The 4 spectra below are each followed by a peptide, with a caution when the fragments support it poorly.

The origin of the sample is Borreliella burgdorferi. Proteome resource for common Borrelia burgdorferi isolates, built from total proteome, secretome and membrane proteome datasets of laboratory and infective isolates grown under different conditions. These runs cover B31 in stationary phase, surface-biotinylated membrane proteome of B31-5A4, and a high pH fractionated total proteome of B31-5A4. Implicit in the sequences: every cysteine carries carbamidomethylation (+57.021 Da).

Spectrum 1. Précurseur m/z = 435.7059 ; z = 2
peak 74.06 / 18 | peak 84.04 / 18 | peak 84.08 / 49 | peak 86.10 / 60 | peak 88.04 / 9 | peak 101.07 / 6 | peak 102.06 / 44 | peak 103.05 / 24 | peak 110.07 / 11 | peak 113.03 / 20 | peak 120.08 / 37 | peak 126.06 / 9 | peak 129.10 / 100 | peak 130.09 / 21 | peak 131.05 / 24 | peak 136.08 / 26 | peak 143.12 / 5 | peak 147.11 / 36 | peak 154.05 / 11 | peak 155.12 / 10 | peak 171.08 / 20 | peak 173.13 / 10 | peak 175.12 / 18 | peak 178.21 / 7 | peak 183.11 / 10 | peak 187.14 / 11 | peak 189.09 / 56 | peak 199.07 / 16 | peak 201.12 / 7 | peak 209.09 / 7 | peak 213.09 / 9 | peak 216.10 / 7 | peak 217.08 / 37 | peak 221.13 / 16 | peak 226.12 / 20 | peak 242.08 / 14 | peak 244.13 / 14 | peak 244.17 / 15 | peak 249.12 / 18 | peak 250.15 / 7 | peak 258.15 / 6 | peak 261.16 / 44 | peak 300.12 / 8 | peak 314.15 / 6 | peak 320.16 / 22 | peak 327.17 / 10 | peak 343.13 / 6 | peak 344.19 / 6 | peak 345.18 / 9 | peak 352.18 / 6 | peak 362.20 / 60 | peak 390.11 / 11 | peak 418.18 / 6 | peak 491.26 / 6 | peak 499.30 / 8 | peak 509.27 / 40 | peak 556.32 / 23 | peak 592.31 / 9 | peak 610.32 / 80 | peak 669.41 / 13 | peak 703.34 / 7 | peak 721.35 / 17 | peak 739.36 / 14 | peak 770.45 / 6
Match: [+42.0106]-SETFTNK as its M+2 isotope - 90%
Cleavages seen: 6 of 6
Fragment matches:
peak 74.06 / 18 (Imm-T) | peak 84.04 / 18 (Imm-E-H2O) | peak 84.08 / 49 (Imm-K-NH3) | peak 86.10 / 60 (unassigned) | peak 88.04 / 9 (unassigned) | peak 101.07 / 6 (unassigned) | peak 102.06 / 44 (a1) | peak 103.05 / 24 (unassigned) | peak 110.07 / 11 (unassigned) | peak 113.03 / 20 (unassigned) | peak 120.08 / 37 (Imm-F) | peak 126.06 / 9 (unassigned) | peak 129.10 / 100 (y1-H2O) | peak 130.09 / 21 (y1-NH3) | peak 131.05 / 24 (unassigned) | peak 136.08 / 26 (unassigned) | peak 143.12 / 5 (unassigned) | peak 147.11 / 36 (y1) | peak 154.05 / 11 (unassigned) | peak 155.12 / 10 (unassigned) | peak 171.08 / 20 (unassigned) | peak 173.13 / 10 (unassigned) | peak 175.12 / 18 (unassigned) | peak 178.21 / 7 (unassigned) | peak 183.11 / 10 (unassigned) | peak 187.14 / 11 (unassigned) | peak 189.09 / 56 (unassigned) | peak 199.07 / 16 (unassigned) | peak 201.12 / 7 (unassigned) | peak 209.09 / 7 (unassigned) | peak 213.09 / 9 (unassigned) | peak 216.10 / 7 (unassigned) | peak 217.08 / 37 (unassigned) | peak 221.13 / 16 (unassigned) | peak 226.12 / 20 (unassigned) | peak 242.08 / 14 (unassigned) | peak 244.13 / 14 (y2-NH3) | peak 244.17 / 15 (unassigned) | peak 249.12 / 18 (unassigned) | peak 250.15 / 7 (unassigned) | peak 258.15 / 6 (unassigned) | peak 261.16 / 44 (y2) | peak 300.12 / 8 (unassigned) | peak 314.15 / 6 (unassigned) | peak 320.16 / 22 (unassigned) | peak 327.17 / 10 (unassigned) | peak 343.13 / 6 (unassigned) | peak 344.19 / 6 (y3-H2O) | peak 345.18 / 9 (y3-NH3) | peak 352.18 / 6 (unassigned) | peak 362.20 / 60 (y3) | peak 390.11 / 11 (unassigned) | peak 418.18 / 6 (unassigned) | peak 491.26 / 6 (y4-H2O) | peak 499.30 / 8 (unassigned) | peak 509.27 / 40 (y4) | peak 556.32 / 23 (unassigned) | peak 592.31 / 9 (y5-H2O) | peak 610.32 / 80 (y5) | peak 669.41 / 13 (unassigned) | peak 703.34 / 7 (unassigned) | peak 721.35 / 17 (y6-H2O) | peak 739.36 / 14 (y6) | peak 770.45 / 6 (unassigned)

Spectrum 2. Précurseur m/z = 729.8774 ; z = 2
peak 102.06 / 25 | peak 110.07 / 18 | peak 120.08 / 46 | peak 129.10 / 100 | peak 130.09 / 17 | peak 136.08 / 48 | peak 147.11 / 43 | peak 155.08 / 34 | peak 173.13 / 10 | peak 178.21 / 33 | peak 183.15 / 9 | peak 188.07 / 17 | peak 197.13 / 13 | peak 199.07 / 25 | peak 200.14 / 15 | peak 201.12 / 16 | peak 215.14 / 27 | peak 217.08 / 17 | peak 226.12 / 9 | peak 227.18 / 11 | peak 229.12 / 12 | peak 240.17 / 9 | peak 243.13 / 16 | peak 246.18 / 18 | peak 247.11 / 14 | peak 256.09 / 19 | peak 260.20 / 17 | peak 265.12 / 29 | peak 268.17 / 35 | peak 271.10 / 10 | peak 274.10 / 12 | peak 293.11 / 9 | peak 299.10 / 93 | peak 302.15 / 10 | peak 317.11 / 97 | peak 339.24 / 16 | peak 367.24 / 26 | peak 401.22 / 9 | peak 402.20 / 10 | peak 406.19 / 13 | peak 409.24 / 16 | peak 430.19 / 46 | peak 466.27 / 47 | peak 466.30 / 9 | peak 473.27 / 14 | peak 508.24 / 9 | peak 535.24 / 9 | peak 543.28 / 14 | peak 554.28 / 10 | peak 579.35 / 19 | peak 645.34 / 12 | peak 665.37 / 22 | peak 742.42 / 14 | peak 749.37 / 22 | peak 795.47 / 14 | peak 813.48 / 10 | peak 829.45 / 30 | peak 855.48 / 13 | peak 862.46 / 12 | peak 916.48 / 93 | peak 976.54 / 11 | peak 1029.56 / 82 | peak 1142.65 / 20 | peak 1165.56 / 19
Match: [+42.0106]-GSEILSSYIGYVK as its M+1 isotope - 99%
Cleavages seen: 10 of 12
Fragment matches:
peak 102.06 / 25 (Imm-E) | peak 110.07 / 18 (unassigned) | peak 120.08 / 46 (unassigned) | peak 129.10 / 100 (y1-H2O) | peak 130.09 / 17 (y1-NH3) | peak 136.08 / 48 (Imm-Y) | peak 147.11 / 43 (y1) | peak 155.08 / 34 (unassigned) | peak 173.13 / 10 (unassigned) | peak 178.21 / 33 (unassigned) | peak 183.15 / 9 (unassigned) | peak 188.07 / 17 (unassigned) | peak 197.13 / 13 (unassigned) | peak 199.07 / 25 (unassigned) | peak 200.14 / 15 (unassigned) | peak 201.12 / 16 (unassigned) | peak 215.14 / 27 (unassigned) | peak 217.08 / 17 (unassigned) | peak 226.12 / 9 (unassigned) | peak 227.18 / 11 (unassigned) | peak 229.12 / 12 (unassigned) | peak 240.17 / 9 (unassigned) | peak 243.13 / 16 (unassigned) | peak 246.18 / 18 (y2) | peak 247.11 / 14 (unassigned) | peak 256.09 / 19 (unassigned) | peak 260.20 / 17 (unassigned) | peak 265.12 / 29 (unassigned) | peak 268.17 / 35 (unassigned) | peak 271.10 / 10 (unassigned) | peak 274.10 / 12 (unassigned) | peak 293.11 / 9 (unassigned) | peak 299.10 / 93 (unassigned) | peak 302.15 / 10 (unassigned) | peak 317.11 / 97 (unassigned) | peak 339.24 / 16 (unassigned) | peak 367.24 / 26 (unassigned) | peak 401.22 / 9 (unassigned) | peak 402.20 / 10 (unassigned) | peak 406.19 / 13 (unassigned) | peak 409.24 / 16 (y3) | peak 430.19 / 46 (unassigned) | peak 466.27 / 47 (y4) | peak 466.30 / 9 (unassigned) | peak 473.27 / 14 (unassigned) | peak 508.24 / 9 (unassigned) | peak 535.24 / 9 (unassigned) | peak 543.28 / 14 (unassigned) | peak 554.28 / 10 (unassigned) | peak 579.35 / 19 (y5) | peak 645.34 / 12 (unassigned) | peak 665.37 / 22 (unassigned) | peak 742.42 / 14 (y6) | peak 749.37 / 22 (unassigned) | peak 795.47 / 14 (unassigned) | peak 813.48 / 10 (unassigned) | peak 829.45 / 30 (y7) | peak 855.48 / 13 (unassigned) | peak 862.46 / 12 (unassigned) | peak 916.48 / 93 (y8) | peak 976.54 / 11 (unassigned) | peak 1029.56 / 82 (y9) | peak 1142.65 / 20 (y10) | peak 1165.56 / 19 (unassigned)

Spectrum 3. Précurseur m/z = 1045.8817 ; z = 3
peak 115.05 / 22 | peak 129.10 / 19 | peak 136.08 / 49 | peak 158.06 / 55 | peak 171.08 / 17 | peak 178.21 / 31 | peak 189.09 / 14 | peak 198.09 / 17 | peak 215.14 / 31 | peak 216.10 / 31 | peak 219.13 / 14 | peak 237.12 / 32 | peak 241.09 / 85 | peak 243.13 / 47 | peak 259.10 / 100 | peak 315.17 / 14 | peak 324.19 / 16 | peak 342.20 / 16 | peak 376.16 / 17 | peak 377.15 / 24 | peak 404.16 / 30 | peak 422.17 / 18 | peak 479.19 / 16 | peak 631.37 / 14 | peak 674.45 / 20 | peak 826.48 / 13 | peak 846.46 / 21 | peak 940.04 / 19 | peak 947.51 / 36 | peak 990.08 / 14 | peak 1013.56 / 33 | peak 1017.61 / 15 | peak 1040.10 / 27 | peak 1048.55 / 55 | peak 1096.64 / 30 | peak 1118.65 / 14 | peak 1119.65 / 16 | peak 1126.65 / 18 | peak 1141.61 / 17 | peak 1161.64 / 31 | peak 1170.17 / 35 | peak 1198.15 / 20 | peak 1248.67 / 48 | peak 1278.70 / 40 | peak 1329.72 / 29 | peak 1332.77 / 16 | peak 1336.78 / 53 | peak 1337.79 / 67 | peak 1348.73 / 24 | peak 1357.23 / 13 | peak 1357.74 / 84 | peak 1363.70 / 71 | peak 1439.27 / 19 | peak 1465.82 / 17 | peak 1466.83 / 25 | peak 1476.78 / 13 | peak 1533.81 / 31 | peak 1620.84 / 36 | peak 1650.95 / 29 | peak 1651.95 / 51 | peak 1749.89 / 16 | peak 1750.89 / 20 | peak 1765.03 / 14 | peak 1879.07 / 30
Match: [+42.0106]-N[+0.9840]TYGTGCFLTVN[+0.9840]IGKEPIISHDKLLTSI - 85% or another sequence or form - 15%
Cleavages seen: 15 of 27
Fragment matches:
peak 115.05 / 22 (unassigned) | peak 129.10 / 19 (unassigned) | peak 136.08 / 49 (Imm-Y) | peak 158.06 / 55 (unassigned) | peak 171.08 / 17 (unassigned) | peak 178.21 / 31 (unassigned) | peak 189.09 / 14 (unassigned) | peak 198.09 / 17 (internal GTG-H2O) | peak 215.14 / 31 (unassigned) | peak 216.10 / 31 (internal GTG) | peak 219.13 / 14 (y2) | peak 237.12 / 32 (unassigned) | peak 241.09 / 85 (unassigned) | peak 243.13 / 47 (unassigned) | peak 259.10 / 100 (unassigned) | peak 315.17 / 14 (internal GKE) | peak 324.19 / 16 (unassigned) | peak 342.20 / 16 (unassigned) | peak 376.16 / 17 (unassigned) | peak 377.15 / 24 (unassigned) | peak 404.16 / 30 (b3-H2O) | peak 422.17 / 18 (b3) | peak 479.19 / 16 (b4) | peak 631.37 / 14 (unassigned) | peak 674.45 / 20 (y6) | peak 826.48 / 13 (unassigned) | peak 846.46 / 21 (unassigned) | peak 940.04 / 19 (y17^2) | peak 947.51 / 36 (unassigned) | peak 990.08 / 14 (unassigned) | peak 1013.56 / 33 (y9) | peak 1017.61 / 15 (unassigned) | peak 1040.10 / 27 (y19^2) | peak 1048.55 / 55 (unassigned) | peak 1096.64 / 30 (y20^2) | peak 1118.65 / 14 (unassigned) | peak 1119.65 / 16 (unassigned) | peak 1126.65 / 18 (y10) | peak 1141.61 / 17 (unassigned) | peak 1161.64 / 31 (y21-NH3^2) | peak 1170.17 / 35 (y21^2) | peak 1198.15 / 20 (unassigned) | peak 1248.67 / 48 (unassigned) | peak 1278.70 / 40 (y23^2) | peak 1329.72 / 29 (unassigned) | peak 1332.77 / 16 (unassigned) | peak 1336.78 / 53 (y12) | peak 1337.79 / 67 (y12 iso1) | peak 1348.73 / 24 (y25-H2O^2) | peak 1357.23 / 13 (unassigned) | peak 1357.74 / 84 (y25^2) | peak 1363.70 / 71 (unassigned) | peak 1439.27 / 19 (y26^2) | peak 1465.82 / 17 (y13) | peak 1466.83 / 25 (y13 iso1) | peak 1476.78 / 13 (unassigned) | peak 1533.81 / 31 (unassigned) | peak 1620.84 / 36 (unassigned) | peak 1650.95 / 29 (y15) | peak 1651.95 / 51 (y15 iso1) | peak 1749.89 / 16 (unassigned) | peak 1750.89 / 20 (unassigned) | peak 1765.03 / 14 (unassigned) | peak 1879.07 / 30 (y17)

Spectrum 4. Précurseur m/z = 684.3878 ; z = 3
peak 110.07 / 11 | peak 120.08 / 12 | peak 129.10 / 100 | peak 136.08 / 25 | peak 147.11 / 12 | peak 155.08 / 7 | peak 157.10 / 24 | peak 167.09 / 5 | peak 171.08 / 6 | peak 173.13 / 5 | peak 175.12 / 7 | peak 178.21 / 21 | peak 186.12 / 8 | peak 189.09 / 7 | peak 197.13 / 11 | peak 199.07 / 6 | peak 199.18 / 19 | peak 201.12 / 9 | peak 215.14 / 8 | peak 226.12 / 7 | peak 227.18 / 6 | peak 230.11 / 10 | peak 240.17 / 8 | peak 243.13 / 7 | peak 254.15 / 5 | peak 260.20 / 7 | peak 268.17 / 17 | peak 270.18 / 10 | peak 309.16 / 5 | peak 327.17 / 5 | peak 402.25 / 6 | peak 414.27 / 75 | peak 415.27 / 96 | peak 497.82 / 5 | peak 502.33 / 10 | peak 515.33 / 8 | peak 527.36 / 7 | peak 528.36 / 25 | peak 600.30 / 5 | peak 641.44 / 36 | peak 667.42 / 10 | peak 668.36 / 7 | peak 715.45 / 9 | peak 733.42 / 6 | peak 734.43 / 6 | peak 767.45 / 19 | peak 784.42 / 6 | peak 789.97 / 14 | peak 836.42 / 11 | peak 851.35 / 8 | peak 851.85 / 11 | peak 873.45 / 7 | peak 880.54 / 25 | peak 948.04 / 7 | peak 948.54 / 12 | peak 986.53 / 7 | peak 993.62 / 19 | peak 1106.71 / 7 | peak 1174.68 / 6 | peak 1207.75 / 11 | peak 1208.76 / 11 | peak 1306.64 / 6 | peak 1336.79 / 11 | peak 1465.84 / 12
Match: [+42.0106]-ISTQLEETIILHQGLGKK as its M+1 isotope - 80% or [+42.0106]-ISTQ[+0.9840]LEETIILHQGLGKK - 15%
A deamidated peptide is hard to tell from a heavier isotope of the unmodified one.
Fragment matches (top candidate):
peak 110.07 / 11 (Imm-H) | peak 120.08 / 12 (unassigned) | peak 129.10 / 100 (y1-H2O) | peak 136.08 / 25 (unassigned) | peak 147.11 / 12 (y1) | peak 155.08 / 7 (unassigned) | peak 157.10 / 24 (unassigned) | peak 167.09 / 5 (unassigned) | peak 171.08 / 6 (unassigned) | peak 173.13 / 5 (unassigned) | peak 175.12 / 7 (unassigned) | peak 178.21 / 21 (unassigned) | peak 186.12 / 8 (unassigned) | peak 189.09 / 7 (unassigned) | peak 197.13 / 11 (unassigned) | peak 199.07 / 6 (unassigned) | peak 199.18 / 19 (unassigned) | peak 201.12 / 9 (unassigned) | peak 215.14 / 8 (a2) | peak 226.12 / 7 (unassigned) | peak 227.18 / 6 (unassigned) | peak 230.11 / 10 (unassigned) | peak 240.17 / 8 (unassigned) | peak 243.13 / 7 (b2) | peak 254.15 / 5 (unassigned) | peak 260.20 / 7 (unassigned) | peak 268.17 / 17 (unassigned) | peak 270.18 / 10 (unassigned) | peak 309.16 / 5 (unassigned) | peak 327.17 / 5 (unassigned) | peak 402.25 / 6 (unassigned) | peak 414.27 / 75 (unassigned) | peak 415.27 / 96 (unassigned) | peak 497.82 / 5 (unassigned) | peak 502.33 / 10 (y5) | peak 515.33 / 8 (unassigned) | peak 527.36 / 7 (unassigned) | peak 528.36 / 25 (unassigned) | peak 600.30 / 5 (unassigned) | peak 641.44 / 36 (unassigned) | peak 667.42 / 10 (unassigned) | peak 668.36 / 7 (unassigned) | peak 715.45 / 9 (unassigned) | peak 733.42 / 6 (y13^2) | peak 734.43 / 6 (unassigned) | peak 767.45 / 19 (y7) | peak 784.42 / 6 (unassigned) | peak 789.97 / 14 (y14^2) | peak 836.42 / 11 (unassigned) | peak 851.35 / 8 (unassigned) | peak 851.85 / 11 (unassigned) | peak 873.45 / 7 (unassigned) | peak 880.54 / 25 (y8) | peak 948.04 / 7 (y17^2) | peak 948.54 / 12 (y17^2 iso1) | peak 986.53 / 7 (unassigned) | peak 993.62 / 19 (y9) | peak 1106.71 / 7 (y10) | peak 1174.68 / 6 (unassigned) | peak 1207.75 / 11 (y11) | peak 1208.76 / 11 (y11 iso1) | peak 1306.64 / 6 (unassigned) | peak 1336.79 / 11 (y12) | peak 1465.84 / 12 (y13)